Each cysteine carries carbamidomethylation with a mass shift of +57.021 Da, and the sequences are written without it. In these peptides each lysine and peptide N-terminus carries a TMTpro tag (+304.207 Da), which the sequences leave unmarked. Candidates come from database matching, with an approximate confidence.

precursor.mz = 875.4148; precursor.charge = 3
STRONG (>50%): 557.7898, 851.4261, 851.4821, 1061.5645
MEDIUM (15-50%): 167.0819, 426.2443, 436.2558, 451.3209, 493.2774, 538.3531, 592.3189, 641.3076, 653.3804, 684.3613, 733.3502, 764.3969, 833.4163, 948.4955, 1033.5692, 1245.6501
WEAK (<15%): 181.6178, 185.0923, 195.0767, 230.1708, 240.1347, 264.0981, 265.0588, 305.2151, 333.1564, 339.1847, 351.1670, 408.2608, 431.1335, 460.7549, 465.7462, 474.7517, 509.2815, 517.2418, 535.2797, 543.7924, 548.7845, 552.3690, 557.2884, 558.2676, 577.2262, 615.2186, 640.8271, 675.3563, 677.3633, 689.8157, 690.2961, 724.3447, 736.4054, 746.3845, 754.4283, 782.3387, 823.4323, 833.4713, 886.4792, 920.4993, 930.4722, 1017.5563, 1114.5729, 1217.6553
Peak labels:
- y1 +K, 451.3209
- y2 +S, 538.3531
- y3 +D, 653.3804
- y4 +T, 754.4283
- y5 +P, 851.4821
- y5^2+, 426.2443
- y7^2+ +PS[Phospho], 558.2676
- y9^2+ +PS[Phospho], 690.2961
- y11^2+ +PS, 782.3387
- b1 +M, 436.2558
- b2 +G, 493.2774
- b4 +PS, 677.3633
- b5 +S, 764.3969
- b6 +S, 851.4261
- b8 +PI, 1061.5645
- b10 +PS, 1245.6501
- y5-H2O, 833.4713
- y6-H3PO4, 920.4993
- y6-H3PO4^2+, 460.7549
- y7-H3PO4, 1017.5563
- y7-H3PO4^2+, 509.2815
- y9-H3PO4^2+, 641.3076
- y11-H3PO4^2+, 733.3502
- b5-H2O, 746.3845
- b6-H2O, 833.4163
- b7-H2O, 930.4722
- a1, 408.2608
- a6, 823.4323
- a8, 1033.5692
- a10, 1217.6553
- int(PS-H2O), 167.0819
- int(PS), 185.0923
- int(PS[Phospho]), 265.0588
- cleaved tag, 305.2151
Proposed sequence: MGPSSSPIPSPS[Phospho]PS[Phospho]PTDSK
How sure: firm, 99%
Modified residues: phosphorylation on S12 and phosphorylation on S14 | Molecular formula: C94[13C]14H178N22[15N]4O42P2S | Intensity explained: 65%

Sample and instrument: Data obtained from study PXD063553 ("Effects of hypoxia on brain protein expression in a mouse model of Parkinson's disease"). Material from Mus musculus was analysed. The study tests whether chronic continuous hypoxia (11% oxygen) prevents neurodegeneration in a mouse Parkinson's disease model made by intrastriatal injection of alpha-synuclein preformed fibrils, with alpha-synuclein monomer as the control. Substantia nigra proteomes and phosphoproteomes from four groups (monomer or fibril injection, each under normoxia or hypoxia) were quantified by TMTpro multiplexing. Conditions of this sample: strain: C57BL/6J; material: substantia nigra; extract: phosphopeptide enrichment (Fe-NTA); method: TMTpro multiplex, Orbitrap LC-MS/MS; mixed conditions: alpha-synuclein monomer or preformed fibril injection, normoxia (21% oxygen) or hypoxia (11% oxygen). Peptides were produced with trypsin as the protease. How were the ions fragmented? By HCD.